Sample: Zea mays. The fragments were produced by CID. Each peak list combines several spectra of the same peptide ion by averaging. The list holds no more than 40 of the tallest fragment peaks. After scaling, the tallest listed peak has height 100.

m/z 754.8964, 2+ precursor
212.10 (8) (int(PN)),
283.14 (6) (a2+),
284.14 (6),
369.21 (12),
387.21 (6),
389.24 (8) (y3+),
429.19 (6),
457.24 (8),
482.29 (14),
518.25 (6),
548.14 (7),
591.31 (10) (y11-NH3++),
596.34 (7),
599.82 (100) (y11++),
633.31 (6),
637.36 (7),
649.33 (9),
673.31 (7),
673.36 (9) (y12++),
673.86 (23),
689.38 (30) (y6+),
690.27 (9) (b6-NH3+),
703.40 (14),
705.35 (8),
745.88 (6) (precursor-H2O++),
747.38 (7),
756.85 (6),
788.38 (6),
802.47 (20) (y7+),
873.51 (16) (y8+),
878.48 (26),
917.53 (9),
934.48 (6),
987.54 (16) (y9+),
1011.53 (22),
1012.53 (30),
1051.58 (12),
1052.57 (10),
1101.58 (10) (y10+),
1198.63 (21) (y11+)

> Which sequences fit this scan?
YFPNNAINSVTLR, very strong

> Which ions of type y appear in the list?
y3, y6, y7, y8, y9, y10, y11 and y12.

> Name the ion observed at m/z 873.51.
The ion observed at m/z 873.51 is y8+. It represents the last 8 residues (AINSVTLR), charge 1+.